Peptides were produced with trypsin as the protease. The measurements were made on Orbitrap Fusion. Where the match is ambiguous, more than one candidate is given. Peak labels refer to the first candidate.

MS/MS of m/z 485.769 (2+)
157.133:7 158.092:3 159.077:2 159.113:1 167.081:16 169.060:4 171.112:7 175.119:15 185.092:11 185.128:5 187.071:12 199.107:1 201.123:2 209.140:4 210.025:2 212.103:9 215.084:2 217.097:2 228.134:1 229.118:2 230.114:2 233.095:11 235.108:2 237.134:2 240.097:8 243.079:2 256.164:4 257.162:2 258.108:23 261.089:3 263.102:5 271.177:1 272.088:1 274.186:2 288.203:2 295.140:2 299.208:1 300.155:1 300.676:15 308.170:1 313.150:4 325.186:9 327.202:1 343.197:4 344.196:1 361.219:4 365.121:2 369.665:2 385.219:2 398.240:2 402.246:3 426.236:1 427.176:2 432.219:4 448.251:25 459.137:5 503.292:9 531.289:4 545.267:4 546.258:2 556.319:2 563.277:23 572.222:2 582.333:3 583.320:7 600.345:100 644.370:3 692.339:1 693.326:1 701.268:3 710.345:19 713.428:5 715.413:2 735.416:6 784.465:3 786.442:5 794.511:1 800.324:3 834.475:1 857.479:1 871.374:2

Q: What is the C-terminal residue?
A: Residue: arginine (R).

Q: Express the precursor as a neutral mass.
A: With 1.00728 as the proton mass, (m/z − 1.00728) × 2 = 969.523 Da.

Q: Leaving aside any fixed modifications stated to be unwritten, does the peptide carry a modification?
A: No, nothing to report.

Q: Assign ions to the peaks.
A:
m/z 175.119: y1
m/z 288.203: y2
m/z 402.246: y3
m/z 503.292: y4
m/z 600.345: y5
m/z 300.676: y5 2+
m/z 713.428: y6
m/z 784.465: y7
m/z 187.071: b2
m/z 258.108: b3
m/z 158.092: y1-NH3
m/z 271.177: y2-NH3
m/z 385.219: y3-NH3
m/z 582.333: y5-H2O
m/z 583.320: y5-NH3
m/z 169.060: b2-H2O
m/z 240.097: b3-H2O
m/z 159.077: a2
m/z 230.114: a3
m/z 157.133: int AI-CO
m/z 171.112: int PT-CO
m/z 185.128: int AI
m/z 199.107: int PT
m/z 228.134: int NL
m/z 295.140: int PTN-H2O
m/z 313.150: int PTN
m/z 426.236: int IPTN

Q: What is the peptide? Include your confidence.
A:
* EGAIPTNLR (prob. 99%)
Likely co-fragmented peptide: EMFDSSVR, 2+, precursor 485.72. Ions: b2 261.089, y2 274.186, y3 361.219, y4 448.251, y5 563.277, y6 710.345